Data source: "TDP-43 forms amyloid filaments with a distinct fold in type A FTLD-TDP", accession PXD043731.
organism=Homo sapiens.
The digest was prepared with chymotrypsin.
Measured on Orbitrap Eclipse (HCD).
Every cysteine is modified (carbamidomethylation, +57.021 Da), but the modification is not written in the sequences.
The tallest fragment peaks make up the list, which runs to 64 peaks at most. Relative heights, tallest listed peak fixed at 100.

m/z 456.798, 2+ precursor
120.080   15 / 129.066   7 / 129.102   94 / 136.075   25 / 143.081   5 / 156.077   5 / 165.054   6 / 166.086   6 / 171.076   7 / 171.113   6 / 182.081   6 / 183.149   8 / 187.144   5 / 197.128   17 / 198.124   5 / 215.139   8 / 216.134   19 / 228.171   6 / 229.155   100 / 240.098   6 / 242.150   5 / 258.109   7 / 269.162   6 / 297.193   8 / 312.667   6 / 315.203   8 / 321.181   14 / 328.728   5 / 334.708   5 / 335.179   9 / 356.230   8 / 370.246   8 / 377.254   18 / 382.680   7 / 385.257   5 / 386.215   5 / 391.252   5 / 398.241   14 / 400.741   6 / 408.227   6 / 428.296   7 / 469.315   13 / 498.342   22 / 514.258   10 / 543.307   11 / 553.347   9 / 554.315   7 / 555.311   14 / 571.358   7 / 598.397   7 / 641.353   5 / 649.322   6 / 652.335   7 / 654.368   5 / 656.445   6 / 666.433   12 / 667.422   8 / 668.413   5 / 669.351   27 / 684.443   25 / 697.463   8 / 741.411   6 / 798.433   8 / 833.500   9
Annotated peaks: 229.155 = y2, 598.397 = y5, 697.463 = y6, 216.134 = b2, 315.203 = b3, 571.358 = b5, 684.443 = b6, 391.252 = b7++, 198.124 = b2-H2O, 297.193 = b3-H2O, 553.347 = b5-H2O, 666.433 = b6-H2O, 667.422 = b6-NH3, 656.445 = a6, 356.230 = int(VKQ), 370.246 = int(KQL), 469.315 = int(VKQL)
Match: SKVKQLPL (99%)
Mods: none
Bonds covered: 5 of 7
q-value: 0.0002
From protein: Clathrin heavy chain 1 (CLTC, Q00610)
Stretches of unproven order: S1-K2, K4-Q5